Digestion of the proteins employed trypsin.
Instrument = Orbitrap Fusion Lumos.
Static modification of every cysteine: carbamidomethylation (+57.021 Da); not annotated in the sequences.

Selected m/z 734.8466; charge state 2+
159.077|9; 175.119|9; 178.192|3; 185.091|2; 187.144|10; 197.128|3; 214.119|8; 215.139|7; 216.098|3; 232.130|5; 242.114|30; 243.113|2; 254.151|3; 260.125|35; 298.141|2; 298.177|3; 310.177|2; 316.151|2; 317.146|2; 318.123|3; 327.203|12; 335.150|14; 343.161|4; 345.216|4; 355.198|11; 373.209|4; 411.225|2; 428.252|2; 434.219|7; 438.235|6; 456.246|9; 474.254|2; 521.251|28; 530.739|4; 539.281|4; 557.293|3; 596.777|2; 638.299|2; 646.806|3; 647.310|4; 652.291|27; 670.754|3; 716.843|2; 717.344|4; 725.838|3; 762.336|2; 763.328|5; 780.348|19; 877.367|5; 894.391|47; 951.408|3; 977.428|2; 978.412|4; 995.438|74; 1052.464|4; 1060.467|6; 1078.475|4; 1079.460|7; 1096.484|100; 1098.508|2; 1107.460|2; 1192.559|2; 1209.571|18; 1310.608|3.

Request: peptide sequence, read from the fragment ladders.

A precursor at m/z 734.8466 with charge 2+ means a neutral mass of 1467.679 Da.

With water plus a proton (19.018) as the starting point, the y ladder from the C-terminus reads:
y1 175.119: +156.101 = R
y2 335.150: +160.031 = C(+57.02)
y3 434.219: +99.069 = V
y4 521.251: +87.032 = S
y5 652.291: +131.040 = M
y6 780.348: +128.057 = Q
y7 894.391: +114.043 = N
y8 995.438: +101.047 = T
y9 1096.484: +101.046 = T
y10 1209.571: +113.087 = L/I
y11 1310.608: +101.037 = T
Taking the last y ion from MH+ leaves 158.08 = a gap that may be A + S, or G + T (this step gives no order)

For the b series, read from the N-terminus and start from a proton (1.007):
b2 159.077: +158.070 = a gap that may be A + S, or G + T (this step gives no order)
b3 260.125: +101.048 = T
b4 373.209: +113.084 = L/I
b5 474.254: +101.045 = T

From these steps alone: [158.070 Da]TLTTNQMSVCR. Leu and Ile weigh the same, so both are written L.

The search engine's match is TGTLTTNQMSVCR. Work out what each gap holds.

The gap of 158.070 is TG, calculated 158.069.
Calculated mass 1467.681 Da; observed 1467.679 Da.

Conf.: 99%
Fragment annotation:
b2	159.077
y1	175.119
int. TL-28	187.144
int. TL-18	197.128
int. TL	215.139
int. TN	216.098
a3	232.130
b3-18	242.114
b3	260.125
int. TTN	317.146
y2-17	318.123
y2	335.150
a4	345.216
b4-18	355.198
b4	373.209
y3	434.219
b5-18	456.246
b5	474.254
y4	521.251
b6-18	557.293
y10-17^2	596.777
y11-18^2	646.806
y11-18^2 M+1	647.310
y5	652.291
p-18^2	725.838
y6-18	762.336
y6-17	763.328
y6	780.348
y7-17	877.367
y7	894.391
y8-18	977.428
y8-17	978.412
y8	995.438
y9-18	1078.475
y9-17	1079.460
y9	1096.484
y10	1209.571
y11	1310.608